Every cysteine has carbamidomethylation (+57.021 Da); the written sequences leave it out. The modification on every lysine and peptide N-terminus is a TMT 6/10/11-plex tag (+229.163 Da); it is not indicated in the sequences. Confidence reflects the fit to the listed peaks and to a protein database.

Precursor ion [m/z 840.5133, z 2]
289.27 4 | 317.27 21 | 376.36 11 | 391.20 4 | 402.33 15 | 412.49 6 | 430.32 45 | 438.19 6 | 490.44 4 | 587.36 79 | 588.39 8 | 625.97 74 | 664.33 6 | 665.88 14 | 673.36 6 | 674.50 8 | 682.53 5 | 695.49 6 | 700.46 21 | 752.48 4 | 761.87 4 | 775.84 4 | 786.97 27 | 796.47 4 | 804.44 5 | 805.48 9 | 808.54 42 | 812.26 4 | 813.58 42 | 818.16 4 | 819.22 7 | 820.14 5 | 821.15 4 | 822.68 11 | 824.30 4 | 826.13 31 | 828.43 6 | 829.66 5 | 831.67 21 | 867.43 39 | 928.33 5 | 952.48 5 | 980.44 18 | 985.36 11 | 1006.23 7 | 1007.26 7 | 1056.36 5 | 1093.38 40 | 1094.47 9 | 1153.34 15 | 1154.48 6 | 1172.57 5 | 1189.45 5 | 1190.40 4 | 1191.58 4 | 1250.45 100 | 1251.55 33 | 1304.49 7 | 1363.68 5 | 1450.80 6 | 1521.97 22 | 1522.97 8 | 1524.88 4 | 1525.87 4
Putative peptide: SLPPAGDILPNK - high, 90%
Chemical formula: C71[13C]8H132N16[15N]2O21 | Theoretical neutral mass: 1679.0024 Da | Mass error: +5.8 ppm | Explained intensity: 65% | Backbone bonds with an ion: 9 of 11 | Protein match: Chymotrypsin-like elastase family member 3A (CELA3A, P09093) | Location: 143-154 | Taxon: Homo sapiens | Precursor neutral mass: 1679.012 Da | Cleavage: one end was not made by the enzyme | Residues the ladder does not order: P3-A5
Peaks accounted for: 289.27 a1; 317.27 b1; 376.36 y1; 402.33 a2; 430.32 b2; 490.44 y2; 587.36 y3; 588.39 y3 iso1; 625.97 y10^2; 695.49 b5; 700.46 y4; 752.48 b6; 796.47 y5-NH3; 813.58 y5; 831.67 prec-H2O^2; 867.43 b7; 952.48 a8; 980.44 b8; 985.36 y7; 1093.38 b9; 1094.47 b9 iso1; 1172.57 b10-H2O; 1250.45 y10; 1251.55 y10 iso1; 1363.68 y11

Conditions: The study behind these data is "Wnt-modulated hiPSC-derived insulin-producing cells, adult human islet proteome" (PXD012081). The material is from Homo sapiens. The sample: run type: fraction series; material: hiPSC-derived pancreatic endocrine cells and adult pancreatic islets (mixed in TMT pool); extract: basic pH reversed-phase peptide fraction. The digest was prepared with trypsin. Data were collected with CID fragmentation on Orbitrap Fusion. MS2 resolution: low (0.5 m/z tolerance).